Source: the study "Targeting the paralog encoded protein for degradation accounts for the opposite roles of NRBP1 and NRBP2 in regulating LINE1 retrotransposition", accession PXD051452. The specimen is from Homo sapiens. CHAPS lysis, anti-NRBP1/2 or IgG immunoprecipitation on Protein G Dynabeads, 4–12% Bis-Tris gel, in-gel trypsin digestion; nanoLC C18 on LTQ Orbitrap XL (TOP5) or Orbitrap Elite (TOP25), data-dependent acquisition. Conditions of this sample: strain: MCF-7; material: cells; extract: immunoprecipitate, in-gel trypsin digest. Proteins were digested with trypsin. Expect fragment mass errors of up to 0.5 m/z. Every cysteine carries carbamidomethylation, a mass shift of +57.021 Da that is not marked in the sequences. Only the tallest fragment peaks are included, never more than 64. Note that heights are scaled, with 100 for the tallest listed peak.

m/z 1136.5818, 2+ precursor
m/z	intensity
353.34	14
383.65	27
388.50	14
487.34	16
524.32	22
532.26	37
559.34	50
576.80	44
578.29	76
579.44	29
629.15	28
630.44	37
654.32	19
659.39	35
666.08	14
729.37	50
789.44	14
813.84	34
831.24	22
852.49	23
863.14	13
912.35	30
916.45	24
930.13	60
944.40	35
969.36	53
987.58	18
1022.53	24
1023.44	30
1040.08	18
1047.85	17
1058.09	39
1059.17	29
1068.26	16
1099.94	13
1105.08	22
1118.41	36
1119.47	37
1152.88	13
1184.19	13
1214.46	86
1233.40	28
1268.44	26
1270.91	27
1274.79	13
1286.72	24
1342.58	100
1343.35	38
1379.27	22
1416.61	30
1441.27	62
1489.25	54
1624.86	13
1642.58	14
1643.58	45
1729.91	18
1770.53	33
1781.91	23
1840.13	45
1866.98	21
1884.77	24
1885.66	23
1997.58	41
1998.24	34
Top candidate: EAALTSEEVGADLEQVE[+14.0157]VLQK
Certainty: probable
Lower-ranked matches: nothing close
Mods: methylation on E17; Explained intensity: 29%; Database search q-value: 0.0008; Protein's organism: Homo sapiens; Stretches of unproven order: E1-L4, T5-E8, G10-A11, D12-Q15, L19-K21
Fragment assignments:
ion	m/z
y4	487.34
y5	630.44
y6	729.37
y10	1214.46
y12	1342.58
y17^2	944.40
b8	831.24
b9	930.13
b16	1642.58
b18	1884.77
b9-18	912.35
b10-18 or y8-17	969.36
b13-18 or y11-17	1268.44
b18 13C	1885.66